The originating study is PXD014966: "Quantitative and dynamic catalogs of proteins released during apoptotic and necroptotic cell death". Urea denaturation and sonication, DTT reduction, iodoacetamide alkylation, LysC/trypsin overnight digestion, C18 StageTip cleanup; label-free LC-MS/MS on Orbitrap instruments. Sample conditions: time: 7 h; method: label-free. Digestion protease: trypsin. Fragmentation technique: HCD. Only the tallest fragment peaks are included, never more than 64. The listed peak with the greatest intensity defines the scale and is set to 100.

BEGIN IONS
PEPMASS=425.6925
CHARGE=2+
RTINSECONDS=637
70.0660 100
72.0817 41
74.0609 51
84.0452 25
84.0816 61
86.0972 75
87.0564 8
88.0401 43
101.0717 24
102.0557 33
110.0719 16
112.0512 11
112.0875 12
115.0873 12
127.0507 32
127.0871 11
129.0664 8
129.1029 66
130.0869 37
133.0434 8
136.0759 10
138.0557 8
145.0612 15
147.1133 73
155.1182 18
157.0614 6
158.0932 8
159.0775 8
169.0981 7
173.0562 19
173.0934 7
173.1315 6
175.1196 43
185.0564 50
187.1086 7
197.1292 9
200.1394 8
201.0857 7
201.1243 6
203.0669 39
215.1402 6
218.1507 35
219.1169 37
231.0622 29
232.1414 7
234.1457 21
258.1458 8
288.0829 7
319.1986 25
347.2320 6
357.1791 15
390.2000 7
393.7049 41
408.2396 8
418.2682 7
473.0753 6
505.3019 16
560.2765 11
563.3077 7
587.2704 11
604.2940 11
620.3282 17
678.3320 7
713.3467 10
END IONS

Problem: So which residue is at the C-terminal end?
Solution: K = lysine.

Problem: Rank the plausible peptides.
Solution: DDDSVTAK (99%)

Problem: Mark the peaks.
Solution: V immonium 72.0817; T immonium 74.0609; K-NH3 immonium 84.0816; a1 88.0401; y1-H2O 129.1029; y1-NH3 130.0869; y1 147.1133; y2-H2O 200.1394; y2-NH3 201.1243; a2 203.0669; y2 218.1507; b2 231.0622; y3 319.1986; y4 418.2682; y5 505.3019; y6 620.3282

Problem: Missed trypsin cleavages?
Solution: Missed sites: 0.

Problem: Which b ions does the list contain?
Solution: b2.

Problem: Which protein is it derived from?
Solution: ARF GTPase-activating protein GIT2 (GIT2, Q14161), residues 124 to 131.